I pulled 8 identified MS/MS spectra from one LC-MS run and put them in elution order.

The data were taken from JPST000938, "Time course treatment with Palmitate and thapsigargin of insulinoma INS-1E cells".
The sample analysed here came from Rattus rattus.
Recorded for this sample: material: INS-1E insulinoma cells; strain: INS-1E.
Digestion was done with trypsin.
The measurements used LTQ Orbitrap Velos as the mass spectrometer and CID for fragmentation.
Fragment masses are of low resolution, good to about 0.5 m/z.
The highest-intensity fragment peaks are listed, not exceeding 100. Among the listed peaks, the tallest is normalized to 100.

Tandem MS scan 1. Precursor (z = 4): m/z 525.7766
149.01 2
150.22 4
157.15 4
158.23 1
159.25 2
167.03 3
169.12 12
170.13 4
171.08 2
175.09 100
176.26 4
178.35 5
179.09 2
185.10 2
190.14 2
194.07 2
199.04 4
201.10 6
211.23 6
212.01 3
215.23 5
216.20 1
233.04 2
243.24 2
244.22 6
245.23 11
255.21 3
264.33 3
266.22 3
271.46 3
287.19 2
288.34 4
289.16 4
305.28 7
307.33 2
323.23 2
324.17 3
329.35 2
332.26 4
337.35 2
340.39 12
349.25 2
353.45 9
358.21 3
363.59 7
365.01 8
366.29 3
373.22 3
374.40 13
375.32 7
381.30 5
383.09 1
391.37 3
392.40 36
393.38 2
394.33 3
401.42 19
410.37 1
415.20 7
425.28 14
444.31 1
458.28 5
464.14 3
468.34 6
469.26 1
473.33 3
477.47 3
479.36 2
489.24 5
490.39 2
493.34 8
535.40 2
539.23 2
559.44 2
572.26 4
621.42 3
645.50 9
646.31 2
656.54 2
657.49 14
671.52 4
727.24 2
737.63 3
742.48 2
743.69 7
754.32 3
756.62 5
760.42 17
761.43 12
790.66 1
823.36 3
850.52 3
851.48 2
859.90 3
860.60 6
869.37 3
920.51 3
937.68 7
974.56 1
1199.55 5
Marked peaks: 175.09 y1 +R; 288.34 y2 +I; 401.42 y3 +L; 645.50 y5 +ED; 760.42 y6 +D; 392.40 b1 +[+304.2054]-S; 245.23 b2 2+ +P; 657.49 b4 +PA; 756.62 b5 +V; 621.42 b9 2+; 850.52 b13 2+; 742.48 y6-H2O; 393.38 b1 isotope; 646.31 y5 isotope
ID: [+304.2054]-SPPAVQQDNVDEDLIR
Estimated confidence: secure
From protein: Ubiquitin-like modifier-activating enzyme 1 (Uba1, Q5U300); Observed mass: 2099.077 Da

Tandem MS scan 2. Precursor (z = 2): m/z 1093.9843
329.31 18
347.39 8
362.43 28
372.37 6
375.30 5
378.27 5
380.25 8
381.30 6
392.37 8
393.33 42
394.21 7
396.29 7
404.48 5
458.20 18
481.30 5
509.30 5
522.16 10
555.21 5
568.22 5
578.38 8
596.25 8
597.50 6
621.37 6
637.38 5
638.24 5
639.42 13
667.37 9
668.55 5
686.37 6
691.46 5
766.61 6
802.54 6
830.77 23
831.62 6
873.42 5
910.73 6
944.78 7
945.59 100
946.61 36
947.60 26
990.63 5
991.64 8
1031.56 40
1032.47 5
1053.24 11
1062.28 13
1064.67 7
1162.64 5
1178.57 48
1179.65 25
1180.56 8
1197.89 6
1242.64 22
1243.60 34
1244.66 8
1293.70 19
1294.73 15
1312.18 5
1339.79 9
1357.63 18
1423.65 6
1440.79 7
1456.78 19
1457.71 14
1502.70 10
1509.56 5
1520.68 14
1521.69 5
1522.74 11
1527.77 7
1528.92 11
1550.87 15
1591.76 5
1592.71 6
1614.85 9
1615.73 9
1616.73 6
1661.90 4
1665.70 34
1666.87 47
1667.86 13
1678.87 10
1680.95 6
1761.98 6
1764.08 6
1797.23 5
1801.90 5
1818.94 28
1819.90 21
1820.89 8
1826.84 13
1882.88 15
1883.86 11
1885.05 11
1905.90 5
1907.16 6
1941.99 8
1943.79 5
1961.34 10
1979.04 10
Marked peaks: 393.33 y3 +M[+15.9949]AR; 637.38 y5 +DE; 1242.64 y10; 1357.63 y11 +D; 1520.68 y12 +Y; 1591.76 y13 +A; 1678.87 y14 +S; 362.43 b1 +[+304.2054]-G; 509.30 b2 +F; 667.37 b4 +SA; 945.59 b6 +YD; 1293.70 b9 +FSN; 1550.87 b11 +QE; 1665.70 b12 +D; 1941.99 b14 +EM[+15.9949]; 375.30 y3-H2O; 990.63 y8-H2O; 1502.70 y12-H2O; 578.38 b3-H2O; 1162.64 b8-NH3; 639.42 a4; 802.54 a5; 1064.67 a7; 394.21 y3 isotope; 668.55 b4 isotope; 946.61 b6 isotope; 1294.73 b9 isotope; 1521.69 y12 isotope; 1592.71 y13 isotope
ID: [+304.2054]-GFSAYDFSNQEDEM[+15.9949]AR
Estimated confidence: secure
From protein: Cathepsin O (Ctso, A0A8I6APT4); Observed mass: 2185.954 Da

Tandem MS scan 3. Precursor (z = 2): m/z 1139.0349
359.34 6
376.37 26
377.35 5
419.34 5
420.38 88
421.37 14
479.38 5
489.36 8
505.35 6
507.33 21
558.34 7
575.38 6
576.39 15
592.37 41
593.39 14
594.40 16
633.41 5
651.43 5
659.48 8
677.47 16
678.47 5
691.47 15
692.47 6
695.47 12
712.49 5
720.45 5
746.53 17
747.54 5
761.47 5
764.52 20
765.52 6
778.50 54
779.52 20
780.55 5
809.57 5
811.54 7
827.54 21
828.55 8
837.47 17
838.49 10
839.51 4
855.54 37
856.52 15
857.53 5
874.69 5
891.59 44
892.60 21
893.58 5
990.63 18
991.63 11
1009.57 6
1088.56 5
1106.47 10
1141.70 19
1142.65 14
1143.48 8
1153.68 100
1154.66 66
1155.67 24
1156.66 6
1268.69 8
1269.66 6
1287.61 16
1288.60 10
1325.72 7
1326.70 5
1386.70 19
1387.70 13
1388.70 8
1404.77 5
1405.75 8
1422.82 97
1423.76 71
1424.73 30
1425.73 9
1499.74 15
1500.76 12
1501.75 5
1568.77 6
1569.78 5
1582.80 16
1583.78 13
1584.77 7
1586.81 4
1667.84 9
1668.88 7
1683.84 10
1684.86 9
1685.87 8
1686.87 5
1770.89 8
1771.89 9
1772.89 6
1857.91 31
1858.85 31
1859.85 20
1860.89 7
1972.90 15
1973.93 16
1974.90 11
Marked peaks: 376.37 y3 +NSR; 505.35 y4 +E; 592.37 y5 +S; 691.47 y6 +V; 778.50 y7 +S; 891.59 y8 +L; 990.63 y9 +V; 1153.68 y10 +Y; 1268.69 y11 +D; 1325.72 y12 +G; 1422.82 y13 +P; 1582.80 y14 +C[+57.0215]; 1683.84 y15 +T; 1770.89 y16 +S; 1857.91 y17 +S; 420.38 b1 +[+304.2054]-D; 507.33 b2 +S; 594.40 b3 +S; 695.47 b4 +T; 855.54 b5 +C[+57.0215]; 1009.57 b7 +PG; 1287.61 b9 +DY; 1386.70 b10 +V; 1499.74 b11 +L; 1586.81 b12 +S; 1772.89 b14 +VS; 359.34 y3-NH3; 575.38 y5-NH3; 761.47 y7-NH3; 1404.77 y13-H2O; 1405.75 y13-NH3; 489.36 b2-H2O; 576.39 b3-H2O; 677.47 b4-H2O; 837.47 b5-H2O; 1106.47 b8-H2O; 1568.77 b12-H2O; 1667.84 b13-H2O; 479.38 a2; 827.54 a5; 377.35 y3 isotope; 421.37 b1 isotope; 593.39 y5 isotope; 692.47 y6 isotope; 779.52 y7 isotope; 838.49 b5-H2O isotope; 856.52 b5 isotope; 892.60 y8 isotope; 1154.66 y10 isotope; 1288.60 b9 isotope; 1326.70 y12 isotope; 1387.70 b10 isotope; 1423.76 y13 isotope; 1500.76 b11 isotope; 1569.78 b12-H2O isotope; 1583.78 y14 isotope; 1668.88 b13-H2O isotope; 1684.86 y15 isotope; 1771.89 y16 isotope; 1858.85 y17 isotope
ID: [+304.2054]-DSSTC[+57.0215]PGDYVLSVSENSR
Estimated confidence: secure
From protein: Crk-like protein (Crkl, Q5U2U2); Observed mass: 2276.055 Da

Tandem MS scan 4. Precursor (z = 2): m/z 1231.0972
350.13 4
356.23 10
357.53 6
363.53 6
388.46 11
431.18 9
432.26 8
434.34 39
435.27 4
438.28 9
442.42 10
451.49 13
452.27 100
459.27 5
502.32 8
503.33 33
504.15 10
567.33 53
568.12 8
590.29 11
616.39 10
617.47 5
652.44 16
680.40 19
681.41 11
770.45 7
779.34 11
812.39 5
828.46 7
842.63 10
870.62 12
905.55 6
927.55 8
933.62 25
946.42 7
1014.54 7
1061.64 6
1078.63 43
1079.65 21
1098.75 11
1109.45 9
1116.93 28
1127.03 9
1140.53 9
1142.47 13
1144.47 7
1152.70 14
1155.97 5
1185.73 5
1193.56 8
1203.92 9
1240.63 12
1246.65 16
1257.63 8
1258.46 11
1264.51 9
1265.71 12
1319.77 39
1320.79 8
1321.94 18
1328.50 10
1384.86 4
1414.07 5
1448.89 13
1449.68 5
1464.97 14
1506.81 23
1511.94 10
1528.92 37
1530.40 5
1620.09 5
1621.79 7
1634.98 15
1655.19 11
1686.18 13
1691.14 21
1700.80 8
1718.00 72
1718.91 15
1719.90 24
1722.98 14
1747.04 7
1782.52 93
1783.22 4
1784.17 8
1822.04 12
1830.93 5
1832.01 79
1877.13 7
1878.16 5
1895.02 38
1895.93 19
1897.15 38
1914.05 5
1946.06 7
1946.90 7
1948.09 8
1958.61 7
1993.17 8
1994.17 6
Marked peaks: 1142.47 y10; 1257.63 y11 +D; 1528.92 y14 +SIA; 1895.02 y18; 452.27 b1 +[+304.2054]-M[+15.9949]; 567.33 b2 +D; 680.40 b3 +L; 933.62 b6 +PGV; 1319.77 b10; 1448.89 b11 +E; 1634.98 b13 +GE; 1240.63 y11-NH3; 1877.13 y18-H2O; 1718.00 b14-H2O; 905.55 a6; 652.44 a3 or y5-NH3; 681.41 b3 isotope; 1320.79 b10 isotope; 1718.91 b14-H2O isotope; 1878.16 y18-H2O isotope; 1895.93 y18 isotope
ID: [+304.2054]-M[+15.9949]DLPGVSIADEGETGM[+15.9949]FSLR
Estimated confidence: secure
From protein: pre-rRNA 2'-O-ribose RNA methyltransferase FTSJ3 (Ftsj3, Q5RJT2); Observed mass: 2460.180 Da

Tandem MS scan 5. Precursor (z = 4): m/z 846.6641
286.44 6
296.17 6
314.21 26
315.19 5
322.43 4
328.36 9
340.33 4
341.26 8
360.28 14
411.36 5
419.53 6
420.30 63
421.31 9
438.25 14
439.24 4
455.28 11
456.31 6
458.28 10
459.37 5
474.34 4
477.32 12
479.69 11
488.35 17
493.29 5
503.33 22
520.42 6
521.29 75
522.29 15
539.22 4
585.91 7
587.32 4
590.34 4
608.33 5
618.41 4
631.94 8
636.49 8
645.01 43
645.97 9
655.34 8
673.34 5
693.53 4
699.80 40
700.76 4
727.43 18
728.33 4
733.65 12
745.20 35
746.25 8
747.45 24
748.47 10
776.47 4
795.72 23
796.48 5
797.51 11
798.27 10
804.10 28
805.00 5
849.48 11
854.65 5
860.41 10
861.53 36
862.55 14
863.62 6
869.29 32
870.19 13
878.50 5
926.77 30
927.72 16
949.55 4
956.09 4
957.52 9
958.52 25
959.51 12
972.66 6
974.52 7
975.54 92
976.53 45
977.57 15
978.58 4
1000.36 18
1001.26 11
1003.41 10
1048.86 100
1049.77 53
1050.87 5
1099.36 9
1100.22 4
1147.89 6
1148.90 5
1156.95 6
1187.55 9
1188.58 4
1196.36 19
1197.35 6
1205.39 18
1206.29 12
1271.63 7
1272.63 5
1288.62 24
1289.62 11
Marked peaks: 458.28 y4; 587.32 y5 +E; 631.94 y10 2+; 745.20 y12 2+ +PE; 795.72 y13 2+ +T; 869.29 y14 2+ +F; 926.77 y15 2+ +D; 1000.36 y16 2+ +F; 1048.86 y17 2+ +P; 699.80 y17 3+; 1099.36 y18 2+ +T; 1205.39 y20 2+ +PD; 804.10 y20 3+; 420.30 b1 +[+304.2054]-D; 521.29 b2 +T; 618.41 b3 +P; 747.45 b4 +E; 861.53 b5 +N; 975.54 b6 +N; 1187.55 b8 +PD; 1288.62 b9 +T; 645.01 b9 2+; 503.33 b2-H2O; 957.52 b6-H2O; 958.52 b6-NH3; 1271.63 b9-NH3; 590.34 a3; 421.31 b1 isotope; 522.29 b2 isotope; 748.47 b4 isotope; 862.55 b5 isotope; 959.51 b6-NH3 isotope; 976.53 b6 isotope; 1188.58 b8 isotope; 1272.63 b9-NH3 isotope; 1289.62 b9 isotope
ID: [+304.2054]-DTPENNPDTPFDFTPENYERIEAIVR
Estimated confidence: secure
From protein: NADH dehydrogenase [ubiquinone] flavoprotein 2, mitochondrial (Ndufv2, P19234); Observed mass: 3382.627 Da

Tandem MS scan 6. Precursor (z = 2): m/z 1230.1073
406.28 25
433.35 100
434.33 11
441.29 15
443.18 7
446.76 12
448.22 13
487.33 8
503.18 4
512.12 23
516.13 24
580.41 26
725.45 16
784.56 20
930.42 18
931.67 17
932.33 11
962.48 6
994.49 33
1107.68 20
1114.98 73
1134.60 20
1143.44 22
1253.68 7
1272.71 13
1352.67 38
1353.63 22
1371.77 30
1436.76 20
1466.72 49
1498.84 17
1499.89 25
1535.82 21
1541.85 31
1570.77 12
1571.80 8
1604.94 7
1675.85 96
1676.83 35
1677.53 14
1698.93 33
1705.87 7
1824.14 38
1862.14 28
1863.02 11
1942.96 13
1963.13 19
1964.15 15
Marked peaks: 1352.67 y11; 1675.85 y14 +PLI; 433.35 b1 +[+304.2054]-Q; 580.41 b2 +M[+15.9949]; 784.56 b4 +GF; 994.49 b6 +PL; 1107.68 b7 +I; 1498.84 b10 +YVE; 1698.93 b12 +AE; 931.67 y16-H2O 2+; 1253.68 b8-NH3; 1541.85 a11; 434.33 b1 isotope; 1353.63 y11 isotope; 1676.83 y14 isotope
ID: [+304.2054]-QM[+15.9949]GFPLIYVEAEQVEDDR
Estimated confidence: probable
From protein: Aminopeptidase (Npepps, F1M9V7); Observed mass: 2458.200 Da

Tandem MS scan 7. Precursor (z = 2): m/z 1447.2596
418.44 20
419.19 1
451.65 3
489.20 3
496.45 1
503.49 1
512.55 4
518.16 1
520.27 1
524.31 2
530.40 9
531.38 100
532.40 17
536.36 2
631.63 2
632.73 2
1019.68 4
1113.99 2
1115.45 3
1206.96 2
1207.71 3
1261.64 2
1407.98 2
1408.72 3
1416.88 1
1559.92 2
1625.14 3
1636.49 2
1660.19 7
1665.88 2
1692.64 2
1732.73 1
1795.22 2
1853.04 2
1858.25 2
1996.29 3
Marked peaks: 451.65 y1 +K[+304.2054]; 418.44 b1 +[+304.2054]-L; 531.38 b2 +I; 1019.68 b6; 1407.98 b9 +QIF; 503.49 a2; 532.40 b2 isotope
ID: [+304.2054]-LIPEM[+15.9949]DQIFTDVEM[+15.9949]TTLEK[+304.2054]
Estimated confidence: probable
From protein: Hypoxia up-regulated protein 1 (Hyou1, Q63617); Observed mass: 2892.505 Da

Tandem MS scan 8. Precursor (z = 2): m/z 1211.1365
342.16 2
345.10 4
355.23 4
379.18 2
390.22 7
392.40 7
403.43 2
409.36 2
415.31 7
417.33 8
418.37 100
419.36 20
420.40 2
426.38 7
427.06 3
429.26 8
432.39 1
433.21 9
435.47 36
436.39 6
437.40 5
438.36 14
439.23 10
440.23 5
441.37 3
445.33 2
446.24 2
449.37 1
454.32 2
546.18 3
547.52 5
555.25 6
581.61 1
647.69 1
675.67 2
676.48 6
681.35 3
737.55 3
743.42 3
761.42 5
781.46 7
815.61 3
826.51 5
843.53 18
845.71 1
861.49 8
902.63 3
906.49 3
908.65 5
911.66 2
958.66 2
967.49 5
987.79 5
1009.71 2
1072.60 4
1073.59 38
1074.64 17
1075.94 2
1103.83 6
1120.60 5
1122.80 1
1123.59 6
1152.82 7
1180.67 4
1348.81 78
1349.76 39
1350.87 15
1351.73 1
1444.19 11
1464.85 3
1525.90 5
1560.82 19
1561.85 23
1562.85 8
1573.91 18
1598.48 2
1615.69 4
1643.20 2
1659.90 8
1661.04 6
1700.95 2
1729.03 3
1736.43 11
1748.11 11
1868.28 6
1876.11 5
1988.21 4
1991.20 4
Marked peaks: 555.25 y4; 781.46 y6 +LI; 1009.71 y8 +ID; 1348.81 y11 +PEL; 1560.82 y13 +PD; 1659.90 y14 +V; 418.37 b1 +[+304.2054]-L; 861.49 b5; 958.66 b6 +P; 1073.59 b7 +D; 1525.90 b11; 1729.03 y15-H2O; 843.53 b5-H2O; 419.36 b1 isotope; 1074.64 b7 isotope; 1349.76 y11 isotope; 1561.85 y13 isotope; 1661.04 y14 isotope
ID: [+304.2054]-LQESVPDPELIDLIYC[+57.0215]GR
Estimated confidence: secure
From protein: Ubiquitin-like 7 (Ubl7, A0A8I5ZWS3); Observed mass: 2420.258 Da